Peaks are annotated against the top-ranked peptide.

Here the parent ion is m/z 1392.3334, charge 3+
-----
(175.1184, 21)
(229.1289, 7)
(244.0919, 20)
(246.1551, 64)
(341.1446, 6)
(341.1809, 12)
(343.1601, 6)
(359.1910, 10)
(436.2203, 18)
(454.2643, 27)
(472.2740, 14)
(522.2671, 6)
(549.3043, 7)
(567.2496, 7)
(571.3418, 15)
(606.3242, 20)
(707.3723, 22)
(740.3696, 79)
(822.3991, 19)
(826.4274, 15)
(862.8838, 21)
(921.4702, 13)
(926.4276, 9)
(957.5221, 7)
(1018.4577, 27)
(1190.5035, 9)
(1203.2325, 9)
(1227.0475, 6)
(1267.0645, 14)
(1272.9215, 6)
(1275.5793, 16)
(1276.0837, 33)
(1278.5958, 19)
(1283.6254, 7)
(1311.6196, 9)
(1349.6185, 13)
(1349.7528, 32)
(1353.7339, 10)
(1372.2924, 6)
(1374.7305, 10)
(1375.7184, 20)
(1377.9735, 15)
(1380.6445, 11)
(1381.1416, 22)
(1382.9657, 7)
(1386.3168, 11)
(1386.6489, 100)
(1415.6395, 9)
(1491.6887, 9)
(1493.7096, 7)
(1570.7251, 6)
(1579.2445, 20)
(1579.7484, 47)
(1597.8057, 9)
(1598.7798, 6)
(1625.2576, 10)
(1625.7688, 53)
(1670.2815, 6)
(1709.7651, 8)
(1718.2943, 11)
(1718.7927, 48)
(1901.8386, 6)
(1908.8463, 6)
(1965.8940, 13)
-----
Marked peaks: y1 175.1184 | y2-NH3 229.1289 | b2 244.0919 | y2 246.1551 | internal PEN 341.1446 | b3 343.1601 | y4 522.2671 | y9^2 567.2496 | y6 740.3696 | y14^2 862.8838 | b8 926.4276 | y8 1018.4577 | y10 1190.5035 | y20^2 1227.0475 | y21-NH3^2 1267.0645 | y21^2 1275.5793 | y21^2 M+1 1276.0837 | y23^2 1380.6445 | y23^2 M+1 1381.1416 | p-H2O^3 1386.3168 | p-NH3^3 1386.6489 | b13 1415.6395 | b28-NH3^2 1570.7251 | b28^2 1579.2445 | b28^2 M+1 1579.7484 | y28^2 1625.2576 | b15 1625.7688 | b30-NH3^2 1709.7651 | b30^2 1718.2943
Candidates:
1. ENVPENSRPATGYPLPPQIFNESQYRGDYDAFFEAR: high, 90%
Molecular formula: C187H268N50O60
Calculated monoisotopic mass: 4173.9457 Da
Matched intensity: 58%
Protein: Adapter SH3BGRL (SH3BGRL, O75368)
Organism: Homo sapiens
Observed mass: 4173.978 Da
Residues the ladder does not order: E1-N2, P4-R8, P9-Y13, P14-L15, P17-E22, S23-R26, Y29-D30, A31-F32, F33-E34

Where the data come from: Organism of origin: Homo sapiens. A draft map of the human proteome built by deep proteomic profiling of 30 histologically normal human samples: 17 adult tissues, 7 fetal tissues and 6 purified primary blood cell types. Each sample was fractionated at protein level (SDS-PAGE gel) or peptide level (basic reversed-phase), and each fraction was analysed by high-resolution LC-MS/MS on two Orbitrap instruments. The peptides result from digestion with trypsin. Method used for fragmentation: HCD.